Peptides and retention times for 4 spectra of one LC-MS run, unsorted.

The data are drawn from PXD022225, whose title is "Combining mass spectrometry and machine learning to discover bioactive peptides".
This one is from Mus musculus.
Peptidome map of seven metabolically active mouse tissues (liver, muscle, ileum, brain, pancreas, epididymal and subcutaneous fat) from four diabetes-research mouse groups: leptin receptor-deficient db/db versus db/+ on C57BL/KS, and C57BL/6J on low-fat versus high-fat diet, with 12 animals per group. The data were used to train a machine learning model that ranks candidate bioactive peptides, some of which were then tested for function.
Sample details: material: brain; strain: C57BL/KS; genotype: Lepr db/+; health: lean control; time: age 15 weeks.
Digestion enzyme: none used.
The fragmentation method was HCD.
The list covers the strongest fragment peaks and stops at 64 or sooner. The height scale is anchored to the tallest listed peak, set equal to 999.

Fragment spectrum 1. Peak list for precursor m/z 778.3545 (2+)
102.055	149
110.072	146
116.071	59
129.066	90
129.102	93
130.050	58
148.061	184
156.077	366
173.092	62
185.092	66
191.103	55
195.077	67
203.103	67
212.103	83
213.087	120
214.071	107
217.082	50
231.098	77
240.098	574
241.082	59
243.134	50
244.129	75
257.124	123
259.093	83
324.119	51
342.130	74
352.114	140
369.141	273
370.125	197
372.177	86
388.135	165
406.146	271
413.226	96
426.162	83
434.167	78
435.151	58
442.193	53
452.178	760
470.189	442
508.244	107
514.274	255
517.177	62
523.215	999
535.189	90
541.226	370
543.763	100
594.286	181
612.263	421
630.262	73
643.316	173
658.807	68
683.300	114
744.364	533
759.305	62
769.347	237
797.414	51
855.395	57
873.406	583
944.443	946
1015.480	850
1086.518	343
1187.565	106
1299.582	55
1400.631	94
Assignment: (-17.03)-QQETAAAETETRTH
Confidence: 99%
Peaks accounted for: 156.077 is y1, 257.124 is y2, 413.226 is y3, 514.274 is y4, 643.316 is y5, 744.364 is y6, 873.406 is y7, 944.443 is y8, 1015.480 is y9, 508.244 is y9²⁺, 1086.518 is y10, 543.763 is y10²⁺, 1187.565 is y11, 594.286 is y11²⁺, 658.807 is y12²⁺, 240.098 is b2, 369.141 is b3, 470.189 is b4, 541.226 is b5, 612.263 is b6, 683.300 is b7, 1299.582 is b12, 1400.631 is b13, 855.395 is y7-H2O, 352.114 is b3-NH3, 452.178 is b4-H2O, 523.215 is b5-H2O, 212.103 is a2, 442.193 is a4, 769.347 is prec-H2O²⁺, 173.092 is internal TA, 203.103 is internal ET-CO, 213.087 is internal ET-H2O, 231.098 is internal ET, 244.129 is internal TAA, 102.055 is imm E, 110.072 is imm H
RT: 19.6 min

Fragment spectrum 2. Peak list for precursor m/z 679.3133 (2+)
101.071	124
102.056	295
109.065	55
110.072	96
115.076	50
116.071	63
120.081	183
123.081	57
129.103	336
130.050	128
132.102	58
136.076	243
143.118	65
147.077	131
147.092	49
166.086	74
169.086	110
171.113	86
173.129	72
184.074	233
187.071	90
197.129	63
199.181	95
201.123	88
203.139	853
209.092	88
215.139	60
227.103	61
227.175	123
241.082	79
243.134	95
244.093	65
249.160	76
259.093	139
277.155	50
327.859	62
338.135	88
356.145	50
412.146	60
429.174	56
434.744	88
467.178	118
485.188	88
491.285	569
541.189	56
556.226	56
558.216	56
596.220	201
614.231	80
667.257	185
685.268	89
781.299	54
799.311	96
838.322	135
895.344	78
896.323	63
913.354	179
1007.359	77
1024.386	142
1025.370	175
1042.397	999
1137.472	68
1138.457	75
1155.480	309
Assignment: EPEEEANGGEILA
Confidence: 99%
Peaks accounted for: 203.139 is y2, 227.103 is b2, 356.145 is b3, 485.188 is b4, 614.231 is b5, 685.268 is b6, 799.311 is b7, 913.354 is b9, 1042.397 is b10, 1155.480 is b11, 209.092 is b2-H2O, 338.135 is b3-H2O, 467.178 is b4-H2O, 596.220 is b5-H2O, 667.257 is b6-H2O, 781.299 is b7-H2O, 838.322 is b8-H2O, 895.344 is b9-H2O, 896.323 is b9-NH3, 1024.386 is b10-H2O, 1025.370 is b10-NH3, 1137.472 is b11-H2O, 1138.457 is b11-NH3, 102.056 is a1, 187.071 is internal GE, 199.181 is internal IL-CO, 215.139 is internal EI-CO, 227.175 is internal IL, 241.082 is internal EE-H2O, 243.134 is internal EI, 244.093 is internal GGE, 259.093 is internal EE, 556.226 is internal PEEEA
RT: 42.9 min

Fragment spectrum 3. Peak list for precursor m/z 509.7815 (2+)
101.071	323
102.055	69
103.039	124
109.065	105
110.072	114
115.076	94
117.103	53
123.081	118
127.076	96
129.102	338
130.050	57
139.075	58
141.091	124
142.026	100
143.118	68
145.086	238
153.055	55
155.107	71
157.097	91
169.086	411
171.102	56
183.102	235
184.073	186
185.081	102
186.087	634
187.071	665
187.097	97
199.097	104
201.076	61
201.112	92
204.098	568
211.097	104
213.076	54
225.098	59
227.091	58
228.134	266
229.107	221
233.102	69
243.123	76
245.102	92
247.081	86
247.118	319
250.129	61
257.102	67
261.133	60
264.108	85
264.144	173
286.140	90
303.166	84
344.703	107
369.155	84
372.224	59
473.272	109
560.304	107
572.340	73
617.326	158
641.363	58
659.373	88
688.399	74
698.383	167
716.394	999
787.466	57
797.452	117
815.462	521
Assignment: VGSKTSGVVQG
Confidence: 99%
Peaks accounted for: 204.098 is y2, 303.166 is y3, 157.097 is b2, 372.224 is b4, 473.272 is b5, 560.304 is b6, 617.326 is b7, 716.394 is b8, 815.462 is b9, 186.087 is y2-H2O, 187.071 is y2-NH3, 286.140 is y3-NH3, 228.134 is b5-H2O²⁺, 698.383 is b8-H2O, 797.452 is b9-H2O, 129.102 is a2, 688.399 is a8, 787.466 is a9, 101.071 is imm Q
RT: 10.3 min

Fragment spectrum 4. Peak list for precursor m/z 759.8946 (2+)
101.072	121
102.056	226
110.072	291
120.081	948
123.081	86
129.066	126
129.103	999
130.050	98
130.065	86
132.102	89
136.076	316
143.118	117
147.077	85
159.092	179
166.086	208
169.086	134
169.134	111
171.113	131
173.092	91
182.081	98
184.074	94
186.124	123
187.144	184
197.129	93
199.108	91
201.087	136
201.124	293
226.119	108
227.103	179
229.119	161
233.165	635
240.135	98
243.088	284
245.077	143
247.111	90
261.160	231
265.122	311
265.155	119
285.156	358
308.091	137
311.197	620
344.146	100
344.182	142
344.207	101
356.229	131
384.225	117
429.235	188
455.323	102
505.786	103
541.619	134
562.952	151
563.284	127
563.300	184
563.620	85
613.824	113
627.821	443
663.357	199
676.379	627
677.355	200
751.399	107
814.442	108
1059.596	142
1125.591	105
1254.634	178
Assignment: (+42.01)-ASSKLREPVDEVF
Confidence: 99%
Peaks accounted for: 166.086 is y1, 265.155 is y2, 201.087 is b2, 814.442 is b7, 505.786 is b9²⁺, 1125.591 is b10, 563.300 is b10²⁺, 1254.634 is b11, 627.821 is b11²⁺, 677.355 is b12²⁺, 173.092 is a2, 344.146 is internal VDE, 102.056 is imm E, 120.081 is imm F
RT: 62.3 min